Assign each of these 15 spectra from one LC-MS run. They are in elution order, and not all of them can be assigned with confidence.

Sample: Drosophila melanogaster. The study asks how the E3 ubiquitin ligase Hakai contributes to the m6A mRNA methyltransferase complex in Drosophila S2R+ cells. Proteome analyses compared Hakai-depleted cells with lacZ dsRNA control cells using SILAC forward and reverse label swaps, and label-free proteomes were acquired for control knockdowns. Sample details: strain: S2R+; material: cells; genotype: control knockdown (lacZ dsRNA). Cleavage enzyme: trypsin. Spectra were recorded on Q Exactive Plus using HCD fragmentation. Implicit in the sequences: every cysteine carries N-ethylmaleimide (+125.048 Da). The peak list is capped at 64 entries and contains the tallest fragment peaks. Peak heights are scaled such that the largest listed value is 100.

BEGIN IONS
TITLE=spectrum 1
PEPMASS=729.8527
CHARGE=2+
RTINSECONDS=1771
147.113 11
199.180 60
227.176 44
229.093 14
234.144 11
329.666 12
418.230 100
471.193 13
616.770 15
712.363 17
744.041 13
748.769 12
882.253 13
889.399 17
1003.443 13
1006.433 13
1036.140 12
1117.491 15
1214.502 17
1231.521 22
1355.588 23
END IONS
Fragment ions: 147.113 y1 +K; 234.144 y2 +S; 418.230 y4 +PS; 889.399 y8; 1003.443 y9 +N; 1117.491 y10 +N; 1231.521 y11 +N; 227.176 b2 +IL; 1214.502 y11-NH3; 199.180 a2; 229.093 int. NN
Potential peptides:
- ILNNNNNNEPSSK via the M+1 peak, 99%

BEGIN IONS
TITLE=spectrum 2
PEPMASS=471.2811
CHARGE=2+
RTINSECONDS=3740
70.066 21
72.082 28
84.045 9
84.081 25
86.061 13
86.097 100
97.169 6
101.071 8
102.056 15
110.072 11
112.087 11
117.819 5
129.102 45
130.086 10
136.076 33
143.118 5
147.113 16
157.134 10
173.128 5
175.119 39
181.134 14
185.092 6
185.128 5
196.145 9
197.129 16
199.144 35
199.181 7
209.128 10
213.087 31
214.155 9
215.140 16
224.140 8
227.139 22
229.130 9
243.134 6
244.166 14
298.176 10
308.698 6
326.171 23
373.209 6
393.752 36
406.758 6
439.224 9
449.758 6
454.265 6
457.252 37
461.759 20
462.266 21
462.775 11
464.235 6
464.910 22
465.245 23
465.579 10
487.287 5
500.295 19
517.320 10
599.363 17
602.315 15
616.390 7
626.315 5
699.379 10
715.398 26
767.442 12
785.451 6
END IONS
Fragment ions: 175.119 y1 +R; 517.320 y4 +SVR; 616.390 y5 +V; 308.698 y5++; 393.752 y7++ +GL; 213.087 b2 +[+26.0157]-EG; 326.171 b3 +L; 767.442 b7; 500.295 y4-NH3; 599.363 y5-NH3; 185.092 a2; 298.176 a3; 72.082 Imm-V; 84.045 Imm-E-H2O; 86.097 Imm-L/I; 102.056 Imm-E; 112.087 Imm-R-NH3
Potential peptides:
- [+26.0157]-EGLVSVRR, 85%

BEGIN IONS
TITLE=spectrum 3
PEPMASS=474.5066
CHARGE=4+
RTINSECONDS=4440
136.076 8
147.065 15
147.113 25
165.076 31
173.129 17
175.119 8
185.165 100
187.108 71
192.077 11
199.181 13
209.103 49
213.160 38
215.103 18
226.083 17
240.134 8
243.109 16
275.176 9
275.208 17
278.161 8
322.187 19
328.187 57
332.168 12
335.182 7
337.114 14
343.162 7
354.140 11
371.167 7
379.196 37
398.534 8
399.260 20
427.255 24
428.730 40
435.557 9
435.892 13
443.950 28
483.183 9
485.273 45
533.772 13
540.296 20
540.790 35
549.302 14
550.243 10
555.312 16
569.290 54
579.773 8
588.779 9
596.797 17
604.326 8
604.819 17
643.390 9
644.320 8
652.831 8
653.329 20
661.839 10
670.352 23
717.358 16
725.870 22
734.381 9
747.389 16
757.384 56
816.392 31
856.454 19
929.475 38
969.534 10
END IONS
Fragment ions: 147.113 y1 +K; 275.208 y2 +K; 670.352 y5 +EHE; 757.384 y6 +S; 379.196 y6++; 856.454 y7 +V; 428.730 y7++; 969.534 y8 +L; 485.273 y8++; 549.302 y9++ +Q; 734.381 y12++ +QNQ; 213.160 b2 +LV; 328.187 b3 +D; 427.255 b4 +V; 555.312 b5 +Q; 653.329 y5-NH3; 540.296 y9-H2O++; 540.790 y9-NH3++; 604.326 y10-H2O++; 604.819 y10-NH3++; 661.839 y11-NH3++; 725.870 y12-NH3++; 185.165 a2; 399.260 a4; 187.108 int. VS; 215.103 int. VD; 243.109 int. QN; 343.162 int. DVQ; 354.140 int. SEH; 371.167 int. QNQ; 483.183 int. SEHE
Potential peptides:
- LVDVQNQQLVSEHEKK via the M+1 peak, 99%

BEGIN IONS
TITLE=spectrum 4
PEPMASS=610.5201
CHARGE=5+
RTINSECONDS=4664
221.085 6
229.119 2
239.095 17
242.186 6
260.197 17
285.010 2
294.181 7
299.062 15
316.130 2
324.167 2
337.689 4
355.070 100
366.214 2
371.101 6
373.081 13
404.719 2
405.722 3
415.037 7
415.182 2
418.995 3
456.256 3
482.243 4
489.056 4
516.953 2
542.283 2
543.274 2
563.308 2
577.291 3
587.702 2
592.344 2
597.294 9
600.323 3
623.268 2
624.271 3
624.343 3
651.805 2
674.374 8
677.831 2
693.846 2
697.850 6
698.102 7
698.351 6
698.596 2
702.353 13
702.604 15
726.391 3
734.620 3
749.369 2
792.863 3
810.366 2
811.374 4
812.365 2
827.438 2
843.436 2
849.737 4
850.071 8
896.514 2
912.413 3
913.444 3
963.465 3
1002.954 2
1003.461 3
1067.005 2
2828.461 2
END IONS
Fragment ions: 260.197 y2 +LK; 674.374 y6; 337.689 y6++; 563.308 y10++; 587.702 y25^5; 242.186 b2 +LK; 913.444 b15++; 749.369 b19+++; 811.374 b7-H2O; 812.365 b7-NH3
Potential peptides:
- LKVEDDEDRPVKHYTPPPEKPTTDLK via the M+1 peak, 60%

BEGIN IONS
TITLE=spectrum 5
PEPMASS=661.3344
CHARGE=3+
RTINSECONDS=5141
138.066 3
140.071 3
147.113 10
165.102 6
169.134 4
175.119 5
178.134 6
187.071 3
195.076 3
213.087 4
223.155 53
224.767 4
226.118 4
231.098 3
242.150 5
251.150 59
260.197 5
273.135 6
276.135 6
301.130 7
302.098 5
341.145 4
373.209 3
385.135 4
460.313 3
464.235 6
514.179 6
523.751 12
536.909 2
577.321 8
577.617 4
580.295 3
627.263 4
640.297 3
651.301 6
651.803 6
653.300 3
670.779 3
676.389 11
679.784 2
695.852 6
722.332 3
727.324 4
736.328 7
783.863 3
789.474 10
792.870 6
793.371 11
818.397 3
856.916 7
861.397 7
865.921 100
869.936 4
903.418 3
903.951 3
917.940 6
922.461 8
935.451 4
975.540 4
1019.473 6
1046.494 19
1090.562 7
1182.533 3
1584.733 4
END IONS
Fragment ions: 147.113 y1 +K; 260.197 y2 +I; 460.313 y4 +SL; 695.852 y11++; 865.921 y14++ +PQD; 577.617 y14+++; 922.461 y15++ +L; 251.150 b2 +HL; 861.397 b14++; 917.940 b15++ +I; 856.916 y14-H2O++; 223.155 a2; 226.118 int. PQ; 341.145 int. PQD
Potential peptides:
- HLPQDEYEHTRDSLIK via the M+1 peak, 70%

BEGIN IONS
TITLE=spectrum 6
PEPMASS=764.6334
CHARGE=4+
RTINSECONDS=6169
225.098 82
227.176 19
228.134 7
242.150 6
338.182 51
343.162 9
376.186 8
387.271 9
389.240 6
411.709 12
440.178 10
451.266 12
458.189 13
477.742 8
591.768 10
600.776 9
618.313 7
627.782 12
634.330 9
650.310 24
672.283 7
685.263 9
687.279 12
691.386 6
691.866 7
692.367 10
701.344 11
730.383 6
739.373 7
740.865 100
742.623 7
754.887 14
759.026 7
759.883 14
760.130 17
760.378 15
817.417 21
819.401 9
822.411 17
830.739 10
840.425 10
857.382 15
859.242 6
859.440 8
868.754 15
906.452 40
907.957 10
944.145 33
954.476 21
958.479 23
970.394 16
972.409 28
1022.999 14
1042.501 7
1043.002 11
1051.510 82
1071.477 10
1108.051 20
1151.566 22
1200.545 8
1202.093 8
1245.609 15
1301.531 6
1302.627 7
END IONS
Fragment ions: 1302.627 y10; 907.957 y14++; 958.479 y15++ +T; 1022.999 y16++ +E; 1051.510 y17++ +G; 701.344 y17+++; 1108.051 y18++ +I; 1151.566 y19++ +S; 1202.093 y20++ +T; 1245.609 y21++ +S; 830.739 y21+++; 868.754 y22+++ +N; 906.452 y23+++ +L; 944.145 y24+++ +I; 742.623 y25++++ +H; 225.098 b2 +SH; 338.182 b3 +I; 451.266 b4 +L; 840.425 b8; 1042.501 y17-H2O++; 1043.002 y17-NH3++; 634.330 b6-H2O; 822.411 b8-H2O; 411.709 b8-H2O++; 759.883 p-H2O++++; 760.130 p-NH3++++; 227.176 int. IL; 228.134 int. LN; 242.150 int. LQ; 760.378 p-NH3++++ isotope
Potential peptides:
- SHILNSTSIGETENRLQEQEKEQQQK via the M+1 peak, 90%

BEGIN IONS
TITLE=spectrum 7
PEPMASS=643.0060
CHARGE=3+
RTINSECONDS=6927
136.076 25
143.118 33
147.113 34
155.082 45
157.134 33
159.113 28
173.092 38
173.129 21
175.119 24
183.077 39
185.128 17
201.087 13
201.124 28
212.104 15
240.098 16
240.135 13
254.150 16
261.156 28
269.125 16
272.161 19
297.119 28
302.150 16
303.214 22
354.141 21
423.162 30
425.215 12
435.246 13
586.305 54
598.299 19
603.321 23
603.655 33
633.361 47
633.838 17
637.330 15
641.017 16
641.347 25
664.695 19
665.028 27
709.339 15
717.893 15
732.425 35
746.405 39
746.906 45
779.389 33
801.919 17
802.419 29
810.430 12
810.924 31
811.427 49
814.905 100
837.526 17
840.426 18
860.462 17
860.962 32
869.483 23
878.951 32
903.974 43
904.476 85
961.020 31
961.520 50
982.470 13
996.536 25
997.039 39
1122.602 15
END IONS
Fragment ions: 147.113 y1 +K; 261.156 y3 +GG; 633.361 y7; 732.425 y8 +V; 869.483 y9 +H; 435.246 y9++; 779.389 y14++; 814.905 y15++ +A; 878.951 y16++ +K; 586.305 y16+++; 598.299 b10++; 143.118 a2; 637.330 p-NH3+++; 254.150 int. TLG-H2O; 272.161 int. TLG
Potential peptides:
- GLKANEW[+31.9898]VQHVSATLGGK, 35%

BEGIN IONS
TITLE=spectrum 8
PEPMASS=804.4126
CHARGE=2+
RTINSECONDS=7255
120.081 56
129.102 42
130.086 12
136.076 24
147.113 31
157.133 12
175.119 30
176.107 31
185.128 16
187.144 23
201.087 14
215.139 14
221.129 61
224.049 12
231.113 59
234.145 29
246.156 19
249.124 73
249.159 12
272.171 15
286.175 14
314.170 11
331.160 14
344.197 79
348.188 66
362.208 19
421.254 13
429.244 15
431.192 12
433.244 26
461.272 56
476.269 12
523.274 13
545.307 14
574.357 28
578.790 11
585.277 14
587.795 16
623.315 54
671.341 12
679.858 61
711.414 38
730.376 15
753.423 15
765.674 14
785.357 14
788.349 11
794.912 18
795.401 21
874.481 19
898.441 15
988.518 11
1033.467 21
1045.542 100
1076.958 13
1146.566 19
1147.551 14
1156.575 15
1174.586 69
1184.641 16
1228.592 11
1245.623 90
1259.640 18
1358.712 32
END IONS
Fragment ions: 147.113 y1 +K; 234.145 y2 +S; 348.188 y3 +N; 461.272 y4 +I; 574.357 y5 +I; 711.414 y6 +H; 874.481 y7 +Y; 988.518 y8 +N; 1045.542 y9 +G; 523.274 y9++; 1174.586 y10 +E; 587.795 y10++; 1245.623 y11 +A; 623.315 y11++; 1358.712 y12 +I; 679.858 y12++; 730.376 y13++ +T; 249.124 b2 +FT; 362.208 b3 +I; 433.244 b4 +A; 1033.467 b9; 1146.566 b10 +I; 1259.640 b11 +I; 129.102 y1-H2O; 130.086 y1-NH3; 331.160 y3-NH3; 1156.575 y10-H2O; 578.790 y10-H2O++; 1228.592 y11-NH3; 671.341 y12-NH3++; 231.113 b2-H2O; 344.197 b3-H2O; 221.129 a2; 794.912 p-H2O++; 795.401 p-NH3++; 157.133 int. IA-CO; 185.128 int. IA; 187.144 int. TI-CO; 201.087 int. AE; 215.139 int. TI; 286.175 int. TIA; 314.170 int. IAE; 120.081 Imm-F; 136.076 Imm-Y
Potential peptides:
- FTIAEGNYHIINSK via the M+1 peak, 99%

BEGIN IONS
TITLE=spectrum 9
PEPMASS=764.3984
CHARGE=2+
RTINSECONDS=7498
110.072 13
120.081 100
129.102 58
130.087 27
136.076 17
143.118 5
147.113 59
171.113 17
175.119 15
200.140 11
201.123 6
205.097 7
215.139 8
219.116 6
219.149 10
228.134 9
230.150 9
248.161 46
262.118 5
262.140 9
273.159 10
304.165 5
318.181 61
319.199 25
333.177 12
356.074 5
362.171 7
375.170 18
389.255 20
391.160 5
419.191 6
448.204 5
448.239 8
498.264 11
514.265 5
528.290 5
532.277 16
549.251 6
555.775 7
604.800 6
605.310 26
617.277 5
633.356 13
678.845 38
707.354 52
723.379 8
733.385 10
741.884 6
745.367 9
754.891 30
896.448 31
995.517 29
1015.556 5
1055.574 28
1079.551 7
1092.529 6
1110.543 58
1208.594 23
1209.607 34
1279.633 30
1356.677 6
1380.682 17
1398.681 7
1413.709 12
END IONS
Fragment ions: 147.113 y1 +K; 248.161 y2 +T; 319.199 y3 +A; 448.239 y4 +E; 733.385 y6 +RE; 896.448 y7 +Y; 995.517 y8 +V; 498.264 y8++; 1110.543 y9 +D; 555.775 y9++; 1209.607 y10 +V; 605.310 y10++; 1356.677 y11 +F; 678.845 y11++; 1413.709 y12 +G; 707.354 y12++; 171.113 b2 +IG; 318.181 b3 +F; 532.277 b5 +VD; 1079.551 b9; 1208.594 b10 +E; 604.800 b10++; 1279.633 b11 +A; 1380.682 b12 +T; 129.102 y1-H2O; 130.087 y1-NH3; 230.150 y2-H2O; 1092.529 y9-H2O; 514.265 b5-H2O; 143.118 a2; 754.891 p-H2O++; 205.097 int. GF; 304.165 int. GFV; 362.171 int. FVD; 419.191 int. GFVD; 120.081 Imm-F; 136.076 Imm-Y
Potential peptides:
- IGFVDVYREEATK via the M+1 peak, 99%

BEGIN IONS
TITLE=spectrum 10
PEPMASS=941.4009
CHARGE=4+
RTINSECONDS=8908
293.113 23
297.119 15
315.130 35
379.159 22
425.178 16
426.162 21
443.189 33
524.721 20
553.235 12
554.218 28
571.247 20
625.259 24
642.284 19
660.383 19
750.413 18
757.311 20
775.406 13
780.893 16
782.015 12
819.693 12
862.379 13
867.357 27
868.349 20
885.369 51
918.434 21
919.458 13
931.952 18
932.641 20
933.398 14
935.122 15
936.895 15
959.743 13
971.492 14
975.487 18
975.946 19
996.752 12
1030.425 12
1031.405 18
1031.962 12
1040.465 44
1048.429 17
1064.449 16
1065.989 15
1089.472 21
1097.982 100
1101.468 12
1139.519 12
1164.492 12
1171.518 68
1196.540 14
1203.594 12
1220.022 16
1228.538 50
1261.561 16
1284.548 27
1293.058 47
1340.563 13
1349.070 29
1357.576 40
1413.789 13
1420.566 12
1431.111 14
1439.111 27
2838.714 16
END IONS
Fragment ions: 660.383 y5; 775.406 y6 +D; 975.487 y8 +AE; 1203.594 y10 +DL; 918.434 y15++; 975.946 y16++ +D; 1040.465 y17++ +E; 1097.982 y18++ +D; 1171.518 y19++ +F; 1228.538 y20++ +N; 1293.058 y21++ +E; 862.379 y21+++; 1357.576 y22++ +E; 1439.111 y23++ +Y; 959.743 y23+++; 1064.449 y26+++ +ADQ; 315.130 b3 +QEG; 443.189 b4 +Q; 571.247 b5 +Q; 642.284 b6 +A; 757.311 b7 +D; 885.369 b8 +Q; 1048.429 b9 +Y; 1420.566 b12 +EEN; 1031.962 y17-NH3++; 1065.989 y18-CH4SO++; 1089.472 y18-NH3++; 1139.519 y19-CH4SO++; 1196.540 y20-CH4SO++; 1220.022 y20-NH3++; 1284.548 y21-NH3++; 1349.070 y22-NH3++; 297.119 b3-H2O; 425.178 b4-H2O; 426.162 b4-NH3; 553.235 b5-H2O; 554.218 b5-NH3; 625.259 b6-NH3; 867.357 b8-H2O; 868.349 b8-NH3; 1030.425 b9-H2O; 1031.405 b9-NH3; 936.895 p-NH3++++; 293.113 int. YE
Potential peptides:
- QEGQQADQYEENFDEDM[+15.9949]EAERDLAEDAQWKK via the M+1 peak, 99%

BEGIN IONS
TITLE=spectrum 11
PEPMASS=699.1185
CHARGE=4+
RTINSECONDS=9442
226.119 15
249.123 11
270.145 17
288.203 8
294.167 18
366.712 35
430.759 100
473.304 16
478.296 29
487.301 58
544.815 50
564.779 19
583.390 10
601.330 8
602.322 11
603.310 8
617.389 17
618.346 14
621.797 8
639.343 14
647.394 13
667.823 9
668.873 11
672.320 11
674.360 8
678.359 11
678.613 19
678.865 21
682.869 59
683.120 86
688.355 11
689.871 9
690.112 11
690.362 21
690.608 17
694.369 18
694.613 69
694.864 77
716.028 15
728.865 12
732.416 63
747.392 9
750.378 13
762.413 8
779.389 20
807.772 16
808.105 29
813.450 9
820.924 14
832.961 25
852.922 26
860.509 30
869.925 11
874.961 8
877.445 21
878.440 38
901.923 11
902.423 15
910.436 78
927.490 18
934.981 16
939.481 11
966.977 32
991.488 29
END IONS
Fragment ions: 288.203 y2 +IR; 647.394 y5 +LM[+15.9949]V; 762.413 y6 +D; 877.445 y7 +D; 991.488 y8 +N; 564.779 y9++ +H; 621.797 y10++ +N; 672.320 y11++ +T; 728.865 y12++ +L; 779.389 y13++ +T; 852.922 y14++ +F; 910.436 y15++ +D; 966.977 y16++ +I; 294.167 b2 +HR; 617.389 b5 +LPL; 732.416 b6 +D; 366.712 b6++; 860.509 b7 +K; 430.759 b7++; 487.301 b8++ +I; 544.815 b9++ +D; 618.346 b10++ +F; 668.873 b11++ +T; 832.961 b14++ +LTN; 601.330 b15+++ +H; 639.343 b16+++ +N; 716.028 b18+++ +DD; 583.390 y5-CH4SO; 813.450 y7-CH4SO; 927.490 y8-CH4SO; 747.392 y13-CH4SO++; 820.924 y14-CH4SO++; 878.440 y15-CH4SO++; 901.923 y15-NH3++; 934.981 y16-CH4SO++; 478.296 b8-H2O++; 682.869 p-CH4SO++++; 694.369 p-H2O++++; 694.613 p-NH3++++; 249.123 int. FT; 683.120 p-CH4SO++++ isotope; 694.864 p-NH3++++ isotope; 902.423 y15-NH3++ isotope
Potential peptides:
- HRLPLDKIDFTLTNHNDDLM[+15.9949]VIR via the M+1 peak, 99%

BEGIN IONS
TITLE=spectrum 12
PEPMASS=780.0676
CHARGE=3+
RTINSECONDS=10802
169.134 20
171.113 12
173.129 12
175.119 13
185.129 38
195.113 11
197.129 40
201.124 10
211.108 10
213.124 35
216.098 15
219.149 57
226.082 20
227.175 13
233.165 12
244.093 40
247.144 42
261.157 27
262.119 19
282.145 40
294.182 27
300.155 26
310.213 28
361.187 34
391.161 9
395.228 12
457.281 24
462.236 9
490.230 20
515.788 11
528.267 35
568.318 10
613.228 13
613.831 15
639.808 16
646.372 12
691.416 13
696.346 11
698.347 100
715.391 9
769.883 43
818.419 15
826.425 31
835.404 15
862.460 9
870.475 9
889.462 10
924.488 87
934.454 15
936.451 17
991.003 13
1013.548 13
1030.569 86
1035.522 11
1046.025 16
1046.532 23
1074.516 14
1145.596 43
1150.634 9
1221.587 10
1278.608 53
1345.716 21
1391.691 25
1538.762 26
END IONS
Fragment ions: 261.157 y2 +NK; 698.347 y7; 835.404 y8 +H; 936.451 y9 +T; 1035.522 y10 +V; 1221.587 y12 +AD; 1278.608 y13 +G; 639.808 y13++; 1391.691 y14 +L; 696.346 y14++; 1538.762 y15 +F; 769.883 y15++; 826.425 y16++ +I; 924.488 y18++ +PV; 1046.025 y20++ +NE; 247.144 b2 +VF; 361.187 b3 +N; 490.230 b4 +E; 219.149 a2; 462.236 a4; 169.134 int. PV-CO; 171.113 int. LG; 173.129 int. VT-CO; 195.113 int. PP; 197.129 int. PV; 201.124 int. VT; 216.098 int. NE-CO; 226.082 int. NE-H2O; 244.093 int. NE; 262.119 int. FN; 310.213 int. PVI; 391.161 int. FNE; 457.281 int. PVIF; 1046.532 y20++ isotope
Potential peptides:
- VFNEPVIFLGADVTHPPAGDNK via the M+1 peak, 99%

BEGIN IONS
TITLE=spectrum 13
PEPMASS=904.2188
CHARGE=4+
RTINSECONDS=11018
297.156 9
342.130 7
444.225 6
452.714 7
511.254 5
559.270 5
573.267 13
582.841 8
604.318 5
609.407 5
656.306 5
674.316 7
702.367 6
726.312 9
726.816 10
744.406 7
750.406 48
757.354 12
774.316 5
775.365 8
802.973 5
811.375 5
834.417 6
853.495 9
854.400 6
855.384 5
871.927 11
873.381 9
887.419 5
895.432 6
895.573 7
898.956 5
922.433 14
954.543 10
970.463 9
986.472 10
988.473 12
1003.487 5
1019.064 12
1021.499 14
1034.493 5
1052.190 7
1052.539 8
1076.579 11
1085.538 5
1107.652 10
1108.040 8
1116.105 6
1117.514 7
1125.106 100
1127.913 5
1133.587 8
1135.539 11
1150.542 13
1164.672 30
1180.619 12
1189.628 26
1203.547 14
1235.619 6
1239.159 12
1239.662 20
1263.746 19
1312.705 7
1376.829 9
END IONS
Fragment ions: 609.407 y5; 895.573 y8 +GTK; 1107.652 y10 +PD; 1164.672 y11 +G; 582.841 y11++; 1263.746 y12 +V; 1376.829 y13 +I; 802.973 y15++ +EV; 853.495 y16++ +T; 954.543 y18++ +TT; 1019.064 y19++ +E; 1076.579 y20++ +D; 1125.106 y21++ +P; 750.406 y21+++; 1189.628 y22++ +E; 1239.159 y23++ +V; 1312.705 y24++ +F; 1133.587 y31+++; 887.419 b8; 988.473 b9 +T; 1135.539 b10 +F; 1116.105 y21-H2O++; 1180.619 y22-H2O++; 970.463 b9-H2O; 297.156 int. PQA; 342.130 int. EPD; 444.225 int. PQAF; 573.267 int. PQAFE; 674.316 int. PQAFET; 1239.662 y23++ isotope
Potential peptides:
- NVPQAFETTFVEPDETTTEVIVGPDGTKHIVLK via the M+2 peak, 99%

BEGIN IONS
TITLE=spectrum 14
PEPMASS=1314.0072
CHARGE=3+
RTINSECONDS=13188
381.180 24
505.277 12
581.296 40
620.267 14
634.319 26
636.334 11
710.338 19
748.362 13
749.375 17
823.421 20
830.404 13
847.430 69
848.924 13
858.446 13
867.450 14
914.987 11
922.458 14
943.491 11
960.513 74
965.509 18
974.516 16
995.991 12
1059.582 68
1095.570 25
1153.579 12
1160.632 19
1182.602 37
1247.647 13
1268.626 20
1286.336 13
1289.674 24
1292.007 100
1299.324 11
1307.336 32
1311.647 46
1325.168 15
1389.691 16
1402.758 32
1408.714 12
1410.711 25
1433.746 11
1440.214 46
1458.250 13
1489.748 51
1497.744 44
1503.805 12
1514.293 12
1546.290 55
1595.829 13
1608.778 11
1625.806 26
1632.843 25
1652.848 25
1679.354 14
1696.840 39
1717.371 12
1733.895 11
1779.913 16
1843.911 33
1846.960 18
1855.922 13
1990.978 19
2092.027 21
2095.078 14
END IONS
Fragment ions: 381.180 y3 +M[+15.9949]SK; 581.296 y5 +SL; 710.338 y6 +E; 823.421 y7 +L; 1095.570 y10 +GSK; 1182.602 y11 +S; 1311.647 y12 +E; 1410.711 y13 +V; 1497.744 y14 +S; 749.375 y14++; 1625.806 y15 +Q; 1696.840 y16 +A; 848.924 y16++; 1843.911 y17 +F; 922.458 y17++; 1990.978 y18 +F; 995.991 y18++; 2092.027 y19 +T; 1153.579 y21++ +TL; 1268.626 y23++ +TE; 1325.168 y24++ +I; 1389.691 y25++ +E; 1440.214 y26++ +T; 1489.748 y27++ +V; 1546.290 y28++ +I; 1595.829 y29++ +V; 1652.848 y30++ +N; 1717.371 y31++ +E; 1855.922 y33++ +NY; 505.277 b4; 634.319 b5 +E; 748.362 b6 +N; 847.430 b7 +V; 960.513 b8 +I; 1059.582 b9 +V; 1160.632 b10 +T; 1289.674 b11 +E; 1402.758 b12 +I; 1503.805 b13 +T; 1632.843 b14 +E; 1733.895 b15 +T; 867.450 b15++; 974.516 b17++ +LT; 2095.078 b18 +F; 1679.354 b30++; 1247.647 y12-CH4SO; 1433.746 y14-CH4SO; 1608.778 y15-NH3; 1779.913 y17-CH4SO; 1514.293 y28-CH4SO++; 830.404 b7-NH3; 943.491 b8-NH3; 636.334 b11-H2O++; 858.446 b15-H2O++; 914.987 b16-H2O++; 965.509 b17-H2O++; 1292.007 p-CH4SO+++; 1307.336 p-H2O+++
Potential peptides:
- KVNYENVIVTEITETLTFFAQSVESGSKLESLM[+15.9949]SK via the M+2 peak, 99%

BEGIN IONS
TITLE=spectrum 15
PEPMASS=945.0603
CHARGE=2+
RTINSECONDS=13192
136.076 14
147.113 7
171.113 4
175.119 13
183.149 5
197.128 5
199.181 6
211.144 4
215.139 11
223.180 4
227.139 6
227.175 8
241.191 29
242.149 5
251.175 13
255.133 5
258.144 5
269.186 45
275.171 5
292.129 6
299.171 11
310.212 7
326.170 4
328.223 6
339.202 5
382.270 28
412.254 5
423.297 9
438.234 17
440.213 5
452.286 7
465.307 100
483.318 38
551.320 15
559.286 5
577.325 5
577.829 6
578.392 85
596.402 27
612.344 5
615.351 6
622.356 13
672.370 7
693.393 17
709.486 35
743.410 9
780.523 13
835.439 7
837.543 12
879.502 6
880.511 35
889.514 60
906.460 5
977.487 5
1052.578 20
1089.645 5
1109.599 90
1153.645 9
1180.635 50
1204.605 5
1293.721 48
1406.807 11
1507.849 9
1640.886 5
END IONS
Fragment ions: 147.113 y1 +K; 275.171 y2 +Q; 438.234 y3 +Y; 551.320 y4 +L; 622.356 y5 +A; 693.393 y6 +A; 889.514 y8 +PV; 1052.578 y9 +Y; 1109.599 y10 +G; 1180.635 y11 +A; 1293.721 y12 +L; 1406.807 y13 +I; 1507.849 y14 +T; 269.186 b2 +[+42.0106]-LL; 382.270 b3 +L; 483.318 b4 +T; 596.402 b5 +I; 709.486 b6 +L; 780.523 b7 +A; 837.543 b8 +G; 258.144 y2-NH3; 251.175 b2-H2O; 465.307 b4-H2O; 578.392 b5-H2O; 241.191 a2; 171.113 int. VA; 197.128 int. PV; 199.181 int. LL-CO; 215.139 int. LT; 227.175 int. LL; 242.149 int. LAG; 292.129 int. YQ; 310.212 int. LLT-H2O; 328.223 int. LLT; 339.202 int. PVAA; 452.286 int. PVAAL; 615.351 int. PVAALY; 136.076 Imm-Y
Potential peptides:
- [+42.0106]-LLLTILAGYPVAALYQK, 90%